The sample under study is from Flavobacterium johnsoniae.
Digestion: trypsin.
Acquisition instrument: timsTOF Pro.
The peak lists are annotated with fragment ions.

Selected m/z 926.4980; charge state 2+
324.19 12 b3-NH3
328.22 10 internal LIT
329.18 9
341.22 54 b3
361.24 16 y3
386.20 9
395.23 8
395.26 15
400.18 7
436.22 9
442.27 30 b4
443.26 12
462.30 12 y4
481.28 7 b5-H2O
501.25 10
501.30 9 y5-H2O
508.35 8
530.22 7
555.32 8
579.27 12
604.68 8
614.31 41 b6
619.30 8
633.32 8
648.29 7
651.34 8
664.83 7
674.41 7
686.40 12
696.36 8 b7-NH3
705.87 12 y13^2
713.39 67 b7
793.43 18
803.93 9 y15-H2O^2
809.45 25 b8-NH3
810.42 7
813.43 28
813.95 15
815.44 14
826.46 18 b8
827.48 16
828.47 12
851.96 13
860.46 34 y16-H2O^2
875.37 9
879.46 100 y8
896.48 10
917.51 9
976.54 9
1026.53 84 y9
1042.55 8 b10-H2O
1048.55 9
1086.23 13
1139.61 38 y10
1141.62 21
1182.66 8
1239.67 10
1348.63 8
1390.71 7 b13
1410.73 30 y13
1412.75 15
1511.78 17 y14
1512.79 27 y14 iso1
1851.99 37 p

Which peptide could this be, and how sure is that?
  NLITGDVLFSC[Carbamidomethyl]LGTTLK (99%)

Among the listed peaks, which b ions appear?
b3, b4, b6, b7, b8 and b13.